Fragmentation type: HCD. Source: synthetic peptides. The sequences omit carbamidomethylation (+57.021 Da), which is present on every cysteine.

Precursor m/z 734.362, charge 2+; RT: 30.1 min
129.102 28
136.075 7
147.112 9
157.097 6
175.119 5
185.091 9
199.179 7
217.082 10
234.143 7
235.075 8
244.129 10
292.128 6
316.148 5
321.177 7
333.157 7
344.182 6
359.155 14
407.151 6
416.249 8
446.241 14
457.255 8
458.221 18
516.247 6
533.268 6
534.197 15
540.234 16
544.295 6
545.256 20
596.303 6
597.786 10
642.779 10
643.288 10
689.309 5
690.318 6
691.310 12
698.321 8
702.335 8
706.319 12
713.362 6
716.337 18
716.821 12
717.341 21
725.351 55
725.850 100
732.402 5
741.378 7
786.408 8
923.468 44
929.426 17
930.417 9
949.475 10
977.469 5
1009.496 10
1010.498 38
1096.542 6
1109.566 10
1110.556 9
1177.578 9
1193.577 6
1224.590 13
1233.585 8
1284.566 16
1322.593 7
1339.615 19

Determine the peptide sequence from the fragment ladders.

The uncharged mass of the precursor at m/z 734.362 (2+) is 1466.709 Da.

The y-ion series, read from the C-terminus, with a start of 19.018 (water plus a proton):
y1 147.112: +128.094 = K
y2 234.143: +87.031 = S
y3 321.177: +87.034 = S
y5 596.303: +275.126 = a gap that fits F + Q, or K + M(+15.99) (order open)
y? 923.468: +327.165 = a gap of unknown composition
y? 1010.498: +87.030 = S
y? 1109.566: +99.068 = V
y? 1224.590: +115.024 = D
y? 1339.615: +115.025 = D
From: last y ion; to: whole peptide (MH+); difference: 128.10 = K

In the b series, reading runs from the N-terminus and begins at a proton (1.007):
b2 244.129: +243.122 = a gap that fits D + K, or R + S (order open)
b3 359.155: +115.026 = D
b4 458.221: +99.066 = V
b5 545.256: +87.035 = S
b7 741.378: +196.122 = a gap that fits P + V (order open)

Given the precursor mass, the b ion at 741.378 and the y ion at 596.303 break bonds that are 131.04 apart: M

The steps fix KDDVS{196.122}M{275.126}SSK, where a mass stands for residues that they leave open.

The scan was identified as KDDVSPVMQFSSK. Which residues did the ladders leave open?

Gap 196.122 -> PV (196.121)
Gap 275.126 -> QF (275.127)
The peptide's calculated mass is 1466.708 Da.

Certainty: very high
Interpreted peaks: 147.11 y1, 234.14 y2, 321.18 y3, 596.30 y5, 923.47 y8, 1010.50 y9, 1109.57 y10, 1224.59 y11, 1339.62 y12, 244.13 b2, 359.16 b3, 458.22 b4, 545.26 b5, 741.38 b7, 129.10 y1-H2O, 1322.59 y12-NH3, 725.35 parent-H2O++, 725.85 parent-NH3++, 157.10 internal SP-CO, 185.09 internal SP